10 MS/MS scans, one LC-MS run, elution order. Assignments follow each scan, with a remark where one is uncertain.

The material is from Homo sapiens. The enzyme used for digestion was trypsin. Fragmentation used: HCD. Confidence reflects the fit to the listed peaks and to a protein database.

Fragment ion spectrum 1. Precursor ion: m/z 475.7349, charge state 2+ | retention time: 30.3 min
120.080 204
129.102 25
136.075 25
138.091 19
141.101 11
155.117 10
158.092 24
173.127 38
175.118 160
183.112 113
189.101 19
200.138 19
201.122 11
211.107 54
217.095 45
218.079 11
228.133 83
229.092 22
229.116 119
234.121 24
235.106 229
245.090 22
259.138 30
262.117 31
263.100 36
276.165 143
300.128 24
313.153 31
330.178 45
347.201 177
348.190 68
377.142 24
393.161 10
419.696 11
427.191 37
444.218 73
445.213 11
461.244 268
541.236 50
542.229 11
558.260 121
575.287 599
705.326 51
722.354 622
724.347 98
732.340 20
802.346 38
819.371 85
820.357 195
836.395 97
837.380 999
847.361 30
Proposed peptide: IN(deam)FNNATR
Estimated probability: 99%
Close rivals: none in contention
Modifications: deamidation on N2 | Theoretical neutral mass: 949.4617 Da | Mass error: -6.8 ppm | Bonds covered: 7 of 7 | Organism: Homo sapiens | Neutral mass: 949.455 Da
Assignments:
ion	m/z
y1	175.12
y2	276.17
y3	347.20
y4	461.24
y5	575.29
y6	722.35
y7	837.38
b2	229.12
y1-NH3	158.09
y2-NH3	259.14
y3-NH3	330.18
y4-NH3	444.22
y5-NH3	558.26
y6-NH3	705.33
y7-H2O	819.37
y7-NH3	820.36
b2-H2O	211.11
a2	201.12
a3	348.19
int NN	229.09
int FN-CO	234.12
int N(deam)F-CO	235.11
int FN	262.12
int N(deam)F	263.10
int NNA	300.13
int N(deam)FN	377.14
immonium F	120.08

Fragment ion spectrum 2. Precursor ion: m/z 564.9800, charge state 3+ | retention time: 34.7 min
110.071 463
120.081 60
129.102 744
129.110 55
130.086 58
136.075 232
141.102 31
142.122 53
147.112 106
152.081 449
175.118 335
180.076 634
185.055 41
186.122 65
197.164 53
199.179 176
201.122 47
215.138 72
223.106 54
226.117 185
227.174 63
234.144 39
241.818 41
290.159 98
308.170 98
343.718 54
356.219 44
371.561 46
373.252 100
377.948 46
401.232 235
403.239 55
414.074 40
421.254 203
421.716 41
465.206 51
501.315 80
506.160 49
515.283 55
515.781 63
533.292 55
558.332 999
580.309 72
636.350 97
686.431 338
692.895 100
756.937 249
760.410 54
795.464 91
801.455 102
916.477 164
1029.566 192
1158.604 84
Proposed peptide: (carb)-HKIIELDDKGQVVR
Estimated probability: 99%
Close rivals: none in contention
Modifications: carbamylation on the N-terminus | Theoretical neutral mass: 1691.9319 Da | Mass error: -8.1 ppm | Bonds covered: 12 of 13 | Organism: Homo sapiens | Neutral mass: 1691.918 Da
Assignments:
ion	m/z
y1	175.12
y3	373.25
y4	501.32
y5	558.33
y6	686.43
y6²⁺	343.72
y7	801.46
y7²⁺	401.23
y8	916.48
y9	1029.57
y9²⁺	515.28
y10	1158.60
y11²⁺	636.35
y12²⁺	692.90
y13²⁺	756.94
int KG	186.12
int II-CO	199.18
int II	227.17
int IIE	356.22
immonium H	110.07
y9²⁺ isotope	515.78

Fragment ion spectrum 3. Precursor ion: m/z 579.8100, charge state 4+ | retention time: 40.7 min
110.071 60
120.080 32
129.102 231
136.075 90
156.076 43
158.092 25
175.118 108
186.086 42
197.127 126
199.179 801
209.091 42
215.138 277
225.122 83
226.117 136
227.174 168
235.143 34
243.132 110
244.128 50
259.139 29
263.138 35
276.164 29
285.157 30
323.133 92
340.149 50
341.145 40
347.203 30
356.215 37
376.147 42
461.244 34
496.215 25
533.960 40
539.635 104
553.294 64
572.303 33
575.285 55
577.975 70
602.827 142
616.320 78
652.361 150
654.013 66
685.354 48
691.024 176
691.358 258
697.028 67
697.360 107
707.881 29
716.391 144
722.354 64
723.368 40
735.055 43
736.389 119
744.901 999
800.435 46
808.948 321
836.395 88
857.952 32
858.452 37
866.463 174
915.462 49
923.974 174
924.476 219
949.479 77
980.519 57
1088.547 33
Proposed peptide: IIELDDKGQVVRINFNNATR isolated at M+1
Estimated probability: 90%
Close rivals: none in contention
Modifications: none | Theoretical neutral mass: 2314.2393 Da | Bonds covered: 18 of 19 | Organism: Homo sapiens | Neutral mass: 2315.211 Da (M+1 peak)
Assignments:
ion	m/z
y1	175.12
y2	276.16
y3	347.20
y4	461.24
y5	575.29
y6	722.35
y7	836.40
y8	949.48
y9²⁺	553.29
y10²⁺	602.83
y11²⁺	652.36
y12²⁺	716.39
y13²⁺	744.90
y14²⁺	808.95
y14³⁺	539.64
y15²⁺	866.46
y15³⁺	577.98
y16²⁺	923.97
y16³⁺	616.32
y17²⁺	980.52
y17³⁺	654.01
y18³⁺	697.03
b2	227.17
b3	356.22
y1-NH3	158.09
y2-NH3	259.14
y9-NH3	1088.55
y12-NH3²⁺	707.88
y13-NH3²⁺	736.39
y14-NH3²⁺	800.44
y15-NH3²⁺	857.95
y16-NH3²⁺	915.46
a2	199.18
int GQ	186.09
int IE-CO	215.14
int IE-H2O	225.12
int IE	243.13
int DK	244.13
int GQV	285.16
immonium F	120.08
y18³⁺ isotope	697.36
y15-NH3²⁺ isotope	858.45
y16²⁺ isotope	924.48

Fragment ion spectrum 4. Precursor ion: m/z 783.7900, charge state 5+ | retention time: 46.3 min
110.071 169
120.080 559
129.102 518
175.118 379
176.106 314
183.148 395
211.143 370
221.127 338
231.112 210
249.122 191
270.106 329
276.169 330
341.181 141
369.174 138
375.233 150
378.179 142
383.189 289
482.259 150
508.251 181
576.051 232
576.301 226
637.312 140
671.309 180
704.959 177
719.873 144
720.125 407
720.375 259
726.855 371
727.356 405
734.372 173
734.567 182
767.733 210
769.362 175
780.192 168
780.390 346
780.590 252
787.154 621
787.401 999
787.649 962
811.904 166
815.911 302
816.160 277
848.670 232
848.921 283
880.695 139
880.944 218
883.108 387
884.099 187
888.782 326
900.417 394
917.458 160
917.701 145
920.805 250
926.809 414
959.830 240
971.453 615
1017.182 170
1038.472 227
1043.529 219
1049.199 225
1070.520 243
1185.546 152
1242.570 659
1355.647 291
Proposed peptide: FTFKMNPGDVITFDN(deam)WRLLHGRRSYEAGTEISR
Estimated probability: 80%
Close rivals: FTFKMNPGDVITFDNWRLLHGRRSYEAGTEISR isolated at M+1 - 10%
Organism: Homo sapiens | Neutral mass: 3913.914 Da
Assignments under the best match:
ion	m/z
y1	175.12
y3	375.23
y23³⁺	926.81
y24³⁺	959.83
y26³⁺	1017.18
b2	249.12
b6	769.36
b9	1038.47
b22³⁺	883.11
b2-H2O	231.11
b3-H2O	378.18
b5-H2O	637.31
a2	221.13
precursor-H2O⁵⁺	780.19
precursor-NH3⁵⁺	780.39
int PGD	270.11
int PGDV	369.17
int PGDVI	482.26
immonium H	110.07
immonium F	120.08
precursor-NH3⁵⁺ isotope	780.59

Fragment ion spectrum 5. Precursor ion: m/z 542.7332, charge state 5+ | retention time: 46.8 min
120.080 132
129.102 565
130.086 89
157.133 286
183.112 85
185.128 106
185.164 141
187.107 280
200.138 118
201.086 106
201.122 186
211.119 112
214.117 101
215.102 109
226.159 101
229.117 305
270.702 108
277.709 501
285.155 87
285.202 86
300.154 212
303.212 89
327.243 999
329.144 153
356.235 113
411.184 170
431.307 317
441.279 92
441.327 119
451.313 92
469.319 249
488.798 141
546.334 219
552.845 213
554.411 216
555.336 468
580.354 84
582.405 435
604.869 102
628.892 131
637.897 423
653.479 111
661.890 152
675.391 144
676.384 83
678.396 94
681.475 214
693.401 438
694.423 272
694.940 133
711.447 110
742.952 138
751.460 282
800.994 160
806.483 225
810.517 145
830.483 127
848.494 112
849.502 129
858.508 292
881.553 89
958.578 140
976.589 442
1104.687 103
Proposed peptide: ARKLLVEALDVNIGIKGLIFDRKK
Estimated probability: 99%
Close rivals: none in contention
Modifications: none | Theoretical neutral mass: 2708.6429 Da | Mass error: -4.9 ppm | Bonds covered: 17 of 23 | Organism: Homo sapiens | Neutral mass: 2708.630 Da
Assignments:
ion	m/z
y3	431.31
y4	546.33
y5	693.40
y6	806.48
y8	976.59
y8²⁺	488.80
y9	1104.69
y9²⁺	552.85
y11²⁺	637.90
y13²⁺	751.46
y14²⁺	800.99
y15²⁺	858.51
b3	356.24
b4	469.32
b5	582.41
b6	681.48
b7	810.52
b8	881.55
b8²⁺	441.28
b10²⁺	555.34
b11²⁺	604.87
b12²⁺	661.89
y1-H2O	129.10
y1-NH3	130.09
y5-H2O	675.39
y8-H2O	958.58
y11-H2O²⁺	628.89
y13-NH3²⁺	742.95
y15-H2O²⁺	849.50
b2-NH3	211.12
b4-H2O	451.31
b4-H2O²⁺	226.16
a4	441.33
a5	554.41
a6	653.48
int AL-CO	157.13
int AL	185.13
int DV-CO	187.11
int EA	201.09
int VE-CO	201.12
int VN	214.12
int DV	215.10
int VE	229.12
int NIG	285.16
int RK	285.20
int VEA	300.15
int DVN	329.14
immonium F	120.08

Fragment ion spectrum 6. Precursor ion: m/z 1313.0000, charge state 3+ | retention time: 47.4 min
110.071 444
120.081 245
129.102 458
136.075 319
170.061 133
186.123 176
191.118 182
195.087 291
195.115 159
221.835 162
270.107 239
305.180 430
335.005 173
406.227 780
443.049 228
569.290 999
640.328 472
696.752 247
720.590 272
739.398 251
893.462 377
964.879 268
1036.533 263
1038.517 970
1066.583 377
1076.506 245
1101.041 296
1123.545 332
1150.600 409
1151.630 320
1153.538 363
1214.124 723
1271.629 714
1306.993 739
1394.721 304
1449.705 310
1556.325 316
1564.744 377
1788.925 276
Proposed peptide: LGKRMGFLYLTFYGHTWQVQDKIDANNVAYTTGK isolated at M+1
Estimated probability: 90%
Close rivals: none in contention
Modifications: none | Theoretical neutral mass: 3934.9829 Da | Bonds covered: 11 of 33 | Organism: Homo sapiens | Neutral mass: 3935.978 Da (M+1 peak)
Assignments:
ion	m/z
y3	305.18
y4	406.23
y5	569.29
y6	640.33
y7	739.40
y10	1038.52
y11	1153.54
y13	1394.72
b9	1066.58
b17²⁺	1036.53
b20²⁺	1214.12
b21²⁺	1271.63
y1-H2O	129.10
y2-H2O	186.12
precursor-NH3³⁺	1306.99
int GH	195.09
immonium H	110.07
immonium F	120.08
immonium Y	136.08

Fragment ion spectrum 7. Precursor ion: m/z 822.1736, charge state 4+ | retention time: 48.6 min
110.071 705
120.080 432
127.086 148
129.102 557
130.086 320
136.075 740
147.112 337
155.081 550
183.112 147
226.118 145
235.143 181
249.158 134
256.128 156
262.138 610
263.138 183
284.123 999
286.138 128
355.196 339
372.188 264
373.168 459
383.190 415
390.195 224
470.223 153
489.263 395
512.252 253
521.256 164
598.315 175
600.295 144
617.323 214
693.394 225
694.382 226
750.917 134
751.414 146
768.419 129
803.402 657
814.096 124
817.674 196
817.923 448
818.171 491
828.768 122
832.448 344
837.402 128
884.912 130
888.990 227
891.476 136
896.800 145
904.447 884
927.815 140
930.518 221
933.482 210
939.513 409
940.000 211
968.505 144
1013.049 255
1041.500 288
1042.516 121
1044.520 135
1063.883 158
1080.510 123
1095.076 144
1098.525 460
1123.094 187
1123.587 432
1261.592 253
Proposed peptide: PGEVSKLGKRMGFLYLTFYGHTWQVQDK
Estimated probability: 99%
Close rivals: none in contention
Modifications: none | Theoretical neutral mass: 3284.6805 Da | Mass error: -4.6 ppm | Bonds covered: 21 of 27 | Organism: Homo sapiens | Neutral mass: 3284.665 Da
Assignments:
ion	m/z
y1	147.11
y2	262.14
y3	390.20
y4	489.26
y5	617.32
y6	803.40
y7	904.45
y8	1041.50
y8²⁺	521.26
y9	1098.53
y10	1261.59
y22³⁺	896.80
y24³⁺	968.51
b2	155.08
b3	284.12
b4	383.19
b5	470.22
b6	598.32
b8	768.42
b13²⁺	694.38
b14²⁺	750.92
b15²⁺	832.45
b16²⁺	888.99
b17²⁺	939.51
b18²⁺	1013.05
b20²⁺	1123.09
y1-H2O	129.10
y1-NH3	130.09
y3-H2O	372.19
y3-NH3	373.17
y5-NH3	600.30
y8-H2O²⁺	512.25
y9-H2O	1080.51
y14-NH3²⁺	884.91
b7-H2O	693.39
b17-H2O²⁺	930.52
a2	127.09
a3	256.13
a4	355.20
precursor-H2O⁴⁺	817.67
precursor-NH3⁴⁺	817.92
int GEV	286.14
immonium H	110.07
immonium F	120.08
immonium Y	136.08
b14²⁺ isotope	751.41
precursor-NH3⁴⁺ isotope	818.17
b20²⁺ isotope	1123.59

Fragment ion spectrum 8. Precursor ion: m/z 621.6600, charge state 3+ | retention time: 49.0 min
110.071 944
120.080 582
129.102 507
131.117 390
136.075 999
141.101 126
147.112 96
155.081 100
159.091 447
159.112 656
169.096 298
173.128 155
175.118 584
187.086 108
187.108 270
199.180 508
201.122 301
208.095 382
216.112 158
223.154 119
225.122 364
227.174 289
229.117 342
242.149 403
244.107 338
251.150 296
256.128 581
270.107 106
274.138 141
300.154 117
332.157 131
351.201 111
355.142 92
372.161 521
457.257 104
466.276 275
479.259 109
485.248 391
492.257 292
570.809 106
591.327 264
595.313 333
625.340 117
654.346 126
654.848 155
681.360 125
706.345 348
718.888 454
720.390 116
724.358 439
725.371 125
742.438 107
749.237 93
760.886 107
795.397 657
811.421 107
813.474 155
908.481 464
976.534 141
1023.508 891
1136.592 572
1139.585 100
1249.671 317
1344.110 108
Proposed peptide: LQGWQLIDLAEEYKR isolated at M+1
Estimated probability: 80%
Close rivals: LQGWQ(deam)LIDLAEEYKR - 10%
Organism: Homo sapiens | Neutral mass: 1861.958 Da (M+1 peak)
Assignments under the best match:
ion	m/z
y1	175.12
y3	466.28
y4	595.31
y5	724.36
y6	795.40
y7	908.48
y8	1023.51
y9	1136.59
y10	1249.67
y10²⁺	625.34
b2	242.15
b4	485.25
y5-H2O	706.35
b2-NH3	225.12
a4	457.26
int DLA	300.15
immonium Y	136.08
immonium W	159.09

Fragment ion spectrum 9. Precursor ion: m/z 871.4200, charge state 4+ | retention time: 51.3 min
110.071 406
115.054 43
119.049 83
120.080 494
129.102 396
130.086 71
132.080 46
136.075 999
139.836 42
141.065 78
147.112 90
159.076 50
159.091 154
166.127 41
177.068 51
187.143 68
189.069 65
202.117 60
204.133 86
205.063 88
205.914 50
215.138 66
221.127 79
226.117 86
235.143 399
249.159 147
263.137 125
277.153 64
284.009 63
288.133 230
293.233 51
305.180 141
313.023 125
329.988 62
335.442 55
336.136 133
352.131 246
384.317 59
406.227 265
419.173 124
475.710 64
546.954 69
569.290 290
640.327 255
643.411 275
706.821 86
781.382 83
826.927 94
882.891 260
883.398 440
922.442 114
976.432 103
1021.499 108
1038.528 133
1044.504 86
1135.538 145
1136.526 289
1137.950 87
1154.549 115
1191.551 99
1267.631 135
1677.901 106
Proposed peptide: MGFLYLTFYGHTWQ(deam)VQDKIDANNVAYTTGK
Estimated probability: 35%
Close rivals: MGFLYLTFYGHTWQVQ(deam)DKIDANNVAYTTGK - 30%; MGFLYLTFYGHTWQVQDKIDANN(deam)VAYTTGK - 10%; MGFLYLTFYGHTWQVQDKIDAN(deam)NVAYTTGK - 10%
Organism: Homo sapiens | Neutral mass: 3481.651 Da
Assignments under the best match:
ion	m/z
y1	147.11
y2	204.13
y3	305.18
y4	406.23
y5	569.29
y6	640.33
b2	189.07
b3	336.14
y1-H2O	129.10
y1-NH3	130.09
y11-H2O	1135.54
int TG-H2O	141.07
int TG	159.08
int LT-CO	187.14
int LT	215.14
int LY-CO	249.16
int LY	277.15
int TW	288.13
immonium H	110.07
immonium F	120.08
immonium Y	136.08
immonium W	159.09

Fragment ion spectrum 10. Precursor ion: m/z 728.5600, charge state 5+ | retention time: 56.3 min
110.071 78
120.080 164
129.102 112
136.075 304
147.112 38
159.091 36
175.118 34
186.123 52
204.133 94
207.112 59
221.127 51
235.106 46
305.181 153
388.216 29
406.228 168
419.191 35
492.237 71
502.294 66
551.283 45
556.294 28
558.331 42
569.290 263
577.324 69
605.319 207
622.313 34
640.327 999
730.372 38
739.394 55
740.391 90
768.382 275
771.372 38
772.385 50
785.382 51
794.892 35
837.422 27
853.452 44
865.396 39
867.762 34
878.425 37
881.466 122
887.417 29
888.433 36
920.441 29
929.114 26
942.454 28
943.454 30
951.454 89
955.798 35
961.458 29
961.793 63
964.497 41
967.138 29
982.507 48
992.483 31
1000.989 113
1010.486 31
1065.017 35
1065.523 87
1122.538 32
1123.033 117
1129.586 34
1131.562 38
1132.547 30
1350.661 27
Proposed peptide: RMGFLYLTFYGHTWQVQDKIDANNVAYTTGK isolated at M+1
Estimated probability: 90%
Close rivals: none in contention
Modifications: none | Theoretical neutral mass: 3636.7824 Da | Bonds covered: 19 of 30 | Organism: Homo sapiens | Neutral mass: 3637.764 Da (M+1 peak)
Assignments:
ion	m/z
y1	147.11
y2	204.13
y3	305.18
y4	406.23
y5	569.29
y6	640.33
y7	739.39
y17³⁺	622.31
b4	492.24
b5	605.32
b6	768.38
b7	881.47
b8	982.51
b9	1129.59
b15²⁺	951.45
b16²⁺	1000.99
b17²⁺	1065.02
b18²⁺	1122.54
b23³⁺	929.11
b24³⁺	967.14
y1-H2O	129.10
y2-H2O	186.12
y4-H2O	388.22
y5-H2O	551.28
b8-H2O	964.50
b9-H2O²⁺	556.29
b13-H2O²⁺	785.38
b14-H2O²⁺	878.43
b15-H2O²⁺	942.45
b16-NH3²⁺	992.48
a5	577.32
a6	740.39
int AY-CO	207.11
int AY	235.11
immonium H	110.07
immonium F	120.08
immonium Y	136.08
immonium W	159.09
b17²⁺ isotope	1065.52
b18²⁺ isotope	1123.03